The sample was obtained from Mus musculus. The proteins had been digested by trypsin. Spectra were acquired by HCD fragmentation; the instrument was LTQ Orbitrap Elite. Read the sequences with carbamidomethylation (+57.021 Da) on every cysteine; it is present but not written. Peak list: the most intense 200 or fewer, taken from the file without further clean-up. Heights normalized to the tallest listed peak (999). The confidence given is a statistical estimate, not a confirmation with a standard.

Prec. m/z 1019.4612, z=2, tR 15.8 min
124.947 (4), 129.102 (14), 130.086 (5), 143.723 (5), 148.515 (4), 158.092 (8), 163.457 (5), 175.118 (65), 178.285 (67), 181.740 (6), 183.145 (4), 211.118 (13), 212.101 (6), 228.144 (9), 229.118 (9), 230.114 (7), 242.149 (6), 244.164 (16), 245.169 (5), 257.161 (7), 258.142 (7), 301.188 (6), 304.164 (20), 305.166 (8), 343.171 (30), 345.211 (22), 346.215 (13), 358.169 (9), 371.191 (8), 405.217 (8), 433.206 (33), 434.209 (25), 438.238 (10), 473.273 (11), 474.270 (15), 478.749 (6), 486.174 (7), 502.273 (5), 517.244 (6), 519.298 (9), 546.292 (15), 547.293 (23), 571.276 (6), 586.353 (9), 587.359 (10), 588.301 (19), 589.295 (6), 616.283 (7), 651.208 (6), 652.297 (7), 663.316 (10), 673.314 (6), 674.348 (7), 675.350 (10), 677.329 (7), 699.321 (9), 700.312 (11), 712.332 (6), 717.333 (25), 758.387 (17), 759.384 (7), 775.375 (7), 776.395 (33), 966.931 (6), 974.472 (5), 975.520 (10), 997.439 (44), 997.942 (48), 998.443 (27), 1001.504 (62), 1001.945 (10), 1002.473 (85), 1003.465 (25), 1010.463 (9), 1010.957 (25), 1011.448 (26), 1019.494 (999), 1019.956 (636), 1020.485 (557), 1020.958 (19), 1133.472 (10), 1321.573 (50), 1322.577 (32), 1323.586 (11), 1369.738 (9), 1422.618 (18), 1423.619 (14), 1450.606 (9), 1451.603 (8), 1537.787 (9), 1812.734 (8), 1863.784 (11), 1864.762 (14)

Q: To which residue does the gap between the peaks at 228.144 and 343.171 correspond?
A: The observed gap, 115.027, agrees with the residue mass of aspartate (D), 115.027.

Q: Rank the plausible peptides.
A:
- ARDCLTPMGMTSENVAER (confidence 0.99)

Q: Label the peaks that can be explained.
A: y1-17 = 158.092; y1 = 175.118; b2-17 = 211.118; b2 = 228.144; y2 = 304.164; y2+i = 305.166; b3 = 343.171; y3-17 = 358.169; y4 = 474.270; b4-17 = 486.174; y5-17 = 571.276; y5 = 588.301; b5 = 616.283; y12-18(2+) = 652.297; b6-18 = 699.321; b6-17 = 700.312; b6 = 717.333; precursor-18(2+) = 1010.463; precursor-17(2+) = 1010.957; b10 = 1133.472; b12 = 1321.573; b12+i = 1322.577; b12+2i = 1323.586; y13 = 1422.618; y13+i = 1423.619; b13 = 1450.606; b13+i = 1451.603; b17 = 1863.784

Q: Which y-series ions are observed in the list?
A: y1, y2, y4, y5 and y13.

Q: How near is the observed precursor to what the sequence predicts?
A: Using the theoretical m/z of 1019.4612, one obtains an error of 0.0 ppm.

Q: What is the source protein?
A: 3-ketoacyl-CoA thiolase A, peroxisomal (Acaa1a, Q921H8), residues 174 to 191.

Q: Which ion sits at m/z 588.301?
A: The peak at m/z 588.301 is y5: the last 5 residues (NVAER), charge 1+.